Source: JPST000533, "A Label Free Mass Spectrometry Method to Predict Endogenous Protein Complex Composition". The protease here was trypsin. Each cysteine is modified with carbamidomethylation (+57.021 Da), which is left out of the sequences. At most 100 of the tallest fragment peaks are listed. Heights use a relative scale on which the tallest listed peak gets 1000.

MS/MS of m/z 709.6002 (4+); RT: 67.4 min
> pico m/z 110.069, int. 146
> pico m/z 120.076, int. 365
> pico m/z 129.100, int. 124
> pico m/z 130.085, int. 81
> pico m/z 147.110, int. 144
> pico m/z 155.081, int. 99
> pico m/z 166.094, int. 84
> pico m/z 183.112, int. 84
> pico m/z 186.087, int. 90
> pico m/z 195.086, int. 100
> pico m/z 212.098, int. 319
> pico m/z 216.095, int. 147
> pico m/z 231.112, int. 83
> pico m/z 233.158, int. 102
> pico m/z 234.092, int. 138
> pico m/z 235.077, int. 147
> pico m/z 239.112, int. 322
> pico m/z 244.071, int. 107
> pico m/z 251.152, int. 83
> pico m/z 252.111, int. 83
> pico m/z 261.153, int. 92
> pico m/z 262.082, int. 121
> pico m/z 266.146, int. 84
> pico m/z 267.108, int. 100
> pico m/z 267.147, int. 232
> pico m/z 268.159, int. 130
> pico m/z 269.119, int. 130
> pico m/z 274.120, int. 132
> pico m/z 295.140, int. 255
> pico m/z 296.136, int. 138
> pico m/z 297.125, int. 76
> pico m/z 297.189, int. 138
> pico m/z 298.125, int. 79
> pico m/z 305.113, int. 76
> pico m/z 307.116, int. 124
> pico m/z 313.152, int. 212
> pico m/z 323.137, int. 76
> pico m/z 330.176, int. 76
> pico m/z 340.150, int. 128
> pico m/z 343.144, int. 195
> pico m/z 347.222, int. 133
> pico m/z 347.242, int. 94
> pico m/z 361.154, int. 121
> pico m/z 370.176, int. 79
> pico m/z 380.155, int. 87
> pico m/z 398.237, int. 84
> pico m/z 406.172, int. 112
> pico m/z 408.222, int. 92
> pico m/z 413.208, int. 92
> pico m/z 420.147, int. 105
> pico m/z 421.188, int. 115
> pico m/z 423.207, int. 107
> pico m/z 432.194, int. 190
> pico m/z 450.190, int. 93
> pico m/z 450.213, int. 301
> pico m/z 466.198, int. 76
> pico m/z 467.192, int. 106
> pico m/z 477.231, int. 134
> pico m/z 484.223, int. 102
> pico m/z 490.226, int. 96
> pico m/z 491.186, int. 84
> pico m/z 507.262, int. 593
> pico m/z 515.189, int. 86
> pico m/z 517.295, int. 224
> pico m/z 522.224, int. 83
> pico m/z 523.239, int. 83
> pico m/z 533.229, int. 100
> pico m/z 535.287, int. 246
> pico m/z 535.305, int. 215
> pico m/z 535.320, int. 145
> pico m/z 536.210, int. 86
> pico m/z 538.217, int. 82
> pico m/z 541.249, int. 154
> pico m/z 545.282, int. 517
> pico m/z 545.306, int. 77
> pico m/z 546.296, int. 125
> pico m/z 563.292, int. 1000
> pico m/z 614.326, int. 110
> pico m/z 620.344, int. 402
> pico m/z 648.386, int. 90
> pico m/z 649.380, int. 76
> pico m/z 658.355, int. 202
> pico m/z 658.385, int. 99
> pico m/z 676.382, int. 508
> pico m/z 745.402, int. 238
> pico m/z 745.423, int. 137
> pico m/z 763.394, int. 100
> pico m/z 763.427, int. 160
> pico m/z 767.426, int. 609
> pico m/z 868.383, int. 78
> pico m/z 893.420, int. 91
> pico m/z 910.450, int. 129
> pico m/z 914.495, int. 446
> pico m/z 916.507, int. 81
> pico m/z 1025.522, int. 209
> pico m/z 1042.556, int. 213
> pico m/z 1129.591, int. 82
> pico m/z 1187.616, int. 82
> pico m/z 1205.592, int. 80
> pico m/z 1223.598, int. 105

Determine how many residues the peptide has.
It has 27 residues.

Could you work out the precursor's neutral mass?
2834.372 Da, i.e. (m/z − 1.00728) × 4.

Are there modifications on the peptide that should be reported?
Yes. Reportable: oxidation on M9.

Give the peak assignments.
y1 +K (147.110); y3 +TV (347.222); y4 +C (507.262); y5 +I (620.344); y6 +F (767.426); y7 +F (914.495); y8 +Q (1042.556); y9 +S (1129.591); b2 +HT (239.112); b3 +G (296.136); b5 +PG (450.213); b6 +I (563.292); b7 +L (676.382); b8 +S (763.427); b9 +M[+15.9949] (910.450); b13 (1223.598); y1-NH3 (130.085); y4-NH3 (490.226); y8-NH3 (1025.522); b5-H2O (432.194); b6-H2O (545.282); b7-H2O (658.355); b8-H2O (745.402); b13-H2O (1205.592); a6 (535.305); a7 (648.386); int GP (155.081); int AN (186.087); int SM[+15.9949] (235.077); int PNT-H2O (295.140); int PNT (313.152); int CTV-H2O (343.144); int CTV (361.154); int GPNT (370.176); int QFF (423.207); imm. H (110.069)

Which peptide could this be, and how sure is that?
{"HTGPGILSM[+15.9949]ANAGPNTNGSQFFICTVK": "confident"}

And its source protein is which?
Peptidyl-prolyl cis-trans isomerase CYP20-3, chloroplastic (CYP20-3, P34791), residues 183 to 209 (shared; other genes: 2).

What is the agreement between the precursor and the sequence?
We calculate m/z 709.5943, so the error is +8.4 ppm.

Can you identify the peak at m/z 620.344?
The signal at m/z 620.344 corresponds to y5, namely the last 5 residues (ICTVK), charge 1+.